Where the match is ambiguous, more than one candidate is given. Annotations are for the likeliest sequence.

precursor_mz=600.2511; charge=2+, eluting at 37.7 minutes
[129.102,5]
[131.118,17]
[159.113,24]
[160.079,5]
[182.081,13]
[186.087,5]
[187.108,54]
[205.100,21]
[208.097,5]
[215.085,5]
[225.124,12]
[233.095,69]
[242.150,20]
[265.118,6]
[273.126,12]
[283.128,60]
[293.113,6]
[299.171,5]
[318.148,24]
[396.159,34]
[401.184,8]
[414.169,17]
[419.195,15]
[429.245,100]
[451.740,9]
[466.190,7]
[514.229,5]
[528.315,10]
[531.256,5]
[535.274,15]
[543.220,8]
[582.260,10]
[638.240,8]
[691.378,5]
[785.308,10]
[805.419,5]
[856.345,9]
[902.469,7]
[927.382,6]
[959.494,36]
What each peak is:
466.190 → y3
638.240 → y5
785.308 → y6
856.345 → y7
927.382 → y8
Interpretation: SGQAAFGN(deam)MC(cam)R (90%)
Formula: C47H74N16O17S2; Calculated mass: 1198.4859 Da; Precursor error: +1.4 ppm; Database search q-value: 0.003; Protein match: 60s ribosomal protein l4 l1 l2 (A0A0F7SLF2); Organism: Phaffia rhodozyma

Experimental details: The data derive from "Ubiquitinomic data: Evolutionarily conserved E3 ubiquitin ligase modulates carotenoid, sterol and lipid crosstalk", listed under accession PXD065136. This sample is of Phaffia rhodozyma origin. Recorded for this sample: strain: CBS 6938; material: cells; time: 12 h culture; extract: K-ε-GG ubiquitin remnant peptide enrichment. The proteins underwent trypsin digestion. MS/MS on Q Exactive HF-X, fragmentation by HCD.